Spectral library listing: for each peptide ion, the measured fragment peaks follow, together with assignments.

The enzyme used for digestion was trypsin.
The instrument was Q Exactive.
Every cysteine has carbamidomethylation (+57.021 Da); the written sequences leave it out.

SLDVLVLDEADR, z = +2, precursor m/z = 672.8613
(111.586; 13)
(120.082; 28)
(133.087; 33)
(136.076; 27)
(173.129; 58) (a2)
(175.120; 38) (y1)
(183.150; 20)
(185.166; 43)
(187.109; 28)
(199.145; 21)
(201.125; 65) (b2)
(316.153; 100) (b3)
(321.214; 17)
(361.026; 16)
(361.184; 16) (y3)
(363.025; 15)
(400.688; 15)
(415.221; 28) (b4)
(442.161; 16)
(490.222; 30) (y4)
(605.256; 23) (y5)
(609.136; 17)
(718.337; 72) (y6)
(817.412; 67) (y7)
(930.493; 59) (y8)
(1132.610; 19)
(1144.566; 29)
ID confidence: 99%